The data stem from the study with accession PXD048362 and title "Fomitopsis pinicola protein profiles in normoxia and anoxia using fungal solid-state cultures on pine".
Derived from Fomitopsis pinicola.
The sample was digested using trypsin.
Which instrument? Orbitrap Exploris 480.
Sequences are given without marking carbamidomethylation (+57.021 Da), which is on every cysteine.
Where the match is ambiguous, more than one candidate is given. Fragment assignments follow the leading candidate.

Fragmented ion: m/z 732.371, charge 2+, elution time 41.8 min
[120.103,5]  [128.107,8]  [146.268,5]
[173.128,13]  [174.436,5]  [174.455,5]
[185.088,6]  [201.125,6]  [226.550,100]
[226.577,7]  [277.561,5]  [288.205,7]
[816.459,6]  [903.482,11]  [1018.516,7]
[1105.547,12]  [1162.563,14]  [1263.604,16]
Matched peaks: {"288.205": "y_2", "816.459": "y_7", "903.482": "y_8", "1018.516": "y_9", "1105.547": "y_10", "1162.563": "y_11", "1263.604": "y_12", "201.125": "b_2", "173.128": "a_2"}
Likeliest peptide: VTTGSDSNALTELR 0.99
PTMs: none | Theoretical neutral mass: 1462.7264 Da | Explained intensity: 38% | Backbone bonds with an ion: 7 of 13 | From protein: Pali-domain-containing protein (FOMPIDRAFT_1164131, S8E7D2) | Observed mass: 1462.727 Da | Order not fixed by the main ion series: V1-T2, N8-E12, L13-R14